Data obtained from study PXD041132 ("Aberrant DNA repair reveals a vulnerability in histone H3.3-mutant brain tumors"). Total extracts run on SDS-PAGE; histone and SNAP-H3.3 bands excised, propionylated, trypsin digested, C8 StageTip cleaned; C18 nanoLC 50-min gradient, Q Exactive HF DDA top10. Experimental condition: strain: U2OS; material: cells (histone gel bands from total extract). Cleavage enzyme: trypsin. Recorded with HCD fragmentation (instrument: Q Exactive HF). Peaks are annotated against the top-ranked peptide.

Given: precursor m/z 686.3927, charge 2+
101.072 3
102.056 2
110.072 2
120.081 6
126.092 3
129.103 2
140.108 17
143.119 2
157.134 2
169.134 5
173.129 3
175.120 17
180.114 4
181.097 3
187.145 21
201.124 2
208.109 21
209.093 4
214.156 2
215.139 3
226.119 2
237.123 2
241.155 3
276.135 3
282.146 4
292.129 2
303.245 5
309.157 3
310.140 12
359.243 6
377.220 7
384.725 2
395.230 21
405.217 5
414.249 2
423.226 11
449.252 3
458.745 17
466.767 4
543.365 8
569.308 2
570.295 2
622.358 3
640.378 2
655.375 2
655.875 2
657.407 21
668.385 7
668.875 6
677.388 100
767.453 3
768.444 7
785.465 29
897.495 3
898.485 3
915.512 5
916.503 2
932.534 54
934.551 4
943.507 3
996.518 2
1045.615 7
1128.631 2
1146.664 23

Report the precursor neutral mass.
Neutral mass: 1370.771 Da; formula: (m/z − 1.00728) × 2.

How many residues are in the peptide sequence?
10 residues long.

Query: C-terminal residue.
Arginine (R)

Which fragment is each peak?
{"175.120": "y1 +R", "359.243": "y2 +K(prop)", "543.365": "y3 +K(prop)", "657.407": "y4 +N", "785.465": "y5 +Q", "932.534": "y6 +F", "466.767": "y6^2", "1045.615": "y7 +I", "1146.664": "y8 +T", "622.358": "y9^2 +P", "226.119": "b2 +QP", "640.378": "y4-17", "768.444": "y5-17", "384.725": "y5-17^2", "915.512": "y6-17", "208.109": "b2-18", "209.093": "b2-17", "309.157": "b3-18", "310.140": "b3-17", "423.226": "b4-17", "569.308": "b5-18", "570.295": "b5-17", "996.518": "b8-17", "101.072": "a1", "677.388": "p-18^2", "187.145": "internal TI-28", "215.139": "internal TI", "276.135": "internal FQ", "120.081": "imm. F"}

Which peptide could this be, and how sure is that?
QPTIFQNK(prop)K(prop)R [0.90]